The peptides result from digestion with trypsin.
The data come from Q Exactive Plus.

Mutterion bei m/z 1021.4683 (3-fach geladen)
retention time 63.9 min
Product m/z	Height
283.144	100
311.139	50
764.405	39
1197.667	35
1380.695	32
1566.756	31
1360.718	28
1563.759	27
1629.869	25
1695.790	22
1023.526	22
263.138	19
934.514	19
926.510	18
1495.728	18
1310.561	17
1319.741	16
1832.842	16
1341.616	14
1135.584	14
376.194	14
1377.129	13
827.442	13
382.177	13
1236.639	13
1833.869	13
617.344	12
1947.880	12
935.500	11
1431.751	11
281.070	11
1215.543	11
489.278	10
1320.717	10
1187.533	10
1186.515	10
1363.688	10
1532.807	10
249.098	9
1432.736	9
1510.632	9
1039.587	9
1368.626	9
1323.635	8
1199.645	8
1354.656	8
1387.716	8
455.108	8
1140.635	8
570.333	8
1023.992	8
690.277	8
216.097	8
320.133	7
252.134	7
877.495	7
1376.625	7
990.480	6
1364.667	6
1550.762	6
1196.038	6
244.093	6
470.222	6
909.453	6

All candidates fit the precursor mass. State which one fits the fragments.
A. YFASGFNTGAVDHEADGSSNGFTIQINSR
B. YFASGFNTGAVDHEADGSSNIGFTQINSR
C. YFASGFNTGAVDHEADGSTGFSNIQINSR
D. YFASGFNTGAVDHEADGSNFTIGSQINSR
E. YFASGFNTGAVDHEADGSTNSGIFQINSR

It is E, YFASGFNTGAVDHEADGSTNSGIFQINSR.

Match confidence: very strong, 99%
Fragment matches: 376.194: y3+ | 489.278: y4+ | 617.344: y5+ | 764.405: y6+ | 877.495: y7+ | 934.514: y8+ | 1135.584: y10+ | 1236.639: y11+ | 1380.695: y13+ | 1495.728: y14+ | 1566.756: y15+ | 1695.790: y16+ | 1832.842: y17+ | 1947.880: y18+ | 1023.992: y19++ | 1376.625: y27++ | 311.139: b2+ | 382.177: b3+ | 283.144: a2+ | 216.097: internal NT | 244.093: internal ADG | 1377.129: y27++ M+1